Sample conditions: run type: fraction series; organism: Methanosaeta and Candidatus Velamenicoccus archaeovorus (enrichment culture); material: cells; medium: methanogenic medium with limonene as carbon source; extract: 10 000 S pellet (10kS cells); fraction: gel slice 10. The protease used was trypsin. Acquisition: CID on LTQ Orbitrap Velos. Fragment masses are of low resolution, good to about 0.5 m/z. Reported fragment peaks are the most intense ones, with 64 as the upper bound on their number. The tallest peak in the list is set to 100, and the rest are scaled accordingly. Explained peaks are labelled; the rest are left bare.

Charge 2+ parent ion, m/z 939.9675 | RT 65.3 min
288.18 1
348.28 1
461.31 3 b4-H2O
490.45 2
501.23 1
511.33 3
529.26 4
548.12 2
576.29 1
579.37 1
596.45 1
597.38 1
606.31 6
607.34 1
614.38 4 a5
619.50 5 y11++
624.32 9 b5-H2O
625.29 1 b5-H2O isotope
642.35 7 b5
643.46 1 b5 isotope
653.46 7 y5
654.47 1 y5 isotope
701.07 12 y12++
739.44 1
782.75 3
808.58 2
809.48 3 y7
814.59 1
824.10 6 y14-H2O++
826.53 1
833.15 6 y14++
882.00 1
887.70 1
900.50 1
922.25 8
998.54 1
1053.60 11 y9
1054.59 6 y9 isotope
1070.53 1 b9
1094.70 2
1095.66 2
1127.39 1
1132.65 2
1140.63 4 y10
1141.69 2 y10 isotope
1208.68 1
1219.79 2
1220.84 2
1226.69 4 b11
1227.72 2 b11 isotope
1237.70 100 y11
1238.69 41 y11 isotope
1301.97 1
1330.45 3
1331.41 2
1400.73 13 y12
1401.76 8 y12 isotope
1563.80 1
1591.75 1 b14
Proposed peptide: ITTYYPSPFGVYSDLR
Assignment confidence: firm
Chemical formula: C89H127N19O26 | Theoretical neutral mass: 1877.9200 Da | Explained intensity: 80% | Bonds covered: 8 of 15 | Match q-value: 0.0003 | Precursor neutral mass: 1877.920 Da